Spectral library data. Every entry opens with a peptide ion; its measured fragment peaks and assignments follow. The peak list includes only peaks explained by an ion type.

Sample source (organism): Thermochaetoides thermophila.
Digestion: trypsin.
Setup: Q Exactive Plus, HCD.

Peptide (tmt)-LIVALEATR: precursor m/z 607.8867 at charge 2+
1. 112.086=37 R-NH3 immonium
2. 158.092=119 y1-NH3
3. 173.091=42 int AT
4. 175.119=476 y1
5. 185.128=35 int AL
6. 230.169=679 intact tag
7. 259.139=214 y2-NH3
8. 276.166=50 y2
9. 314.170=46 int ALE
10. 315.258=309 a1
11. 330.176=137 y3-NH3
12. 343.253=697 b1
13. 347.203=438 y3
14. 428.342=82 a2
15. 456.337=443 b2
16. 476.244=48 y4
17. 555.405=410 b3
18. 589.331=91 y5
19. 598.881=187 prec-H2O++
20. 626.442=774 b4
21. 660.366=302 y6
22. 739.526=511 b5
23. 759.434=591 y7
24. 840.573=70 a6
25. 868.568=735 b6
26. 872.519=1000 y8
27. 939.605=319 b7
28. 1040.647=169 b8
Conf.: confident, 99%

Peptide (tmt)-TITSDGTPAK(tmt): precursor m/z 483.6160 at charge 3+
1. 141.102=76 int PA-CO
2. 159.076=26 int GT
3. 169.097=45 int PA
4. 203.066=28 int SD
5. 230.170=136 intact tag
6. 260.087=17 int SDG
7. 272.686=585 y3++
8. 303.222=20 a1
9. 331.217=136 b1
10. 342.715=39 y5-H2O++
11. 376.275=472 y1
12. 416.306=46 a2
13. 426.290=19 b2-H2O
14. 444.238=19 y7-NH3++
15. 444.301=307 b2
16. 447.312=871 y2
17. 477.613=35 prec-H2O+++
18. 517.353=20 a3
19. 526.356=17 y3-H2O
20. 527.338=66 b3-H2O
21. 544.365=1000 y3
22. 545.353=252 b3
23. 604.386=29 a4
24. 614.371=89 b4-H2O
25. 632.381=149 b4
26. 684.424=20 y5-H2O
27. 729.398=26 b5-H2O
28. 747.408=390 b5
29. 786.420=23 b6-H2O
30. 804.430=443 b6
31. 877.482=143 a7
32. 887.467=38 b7-H2O
33. 905.478=116 b7
Conf.: confident, 99%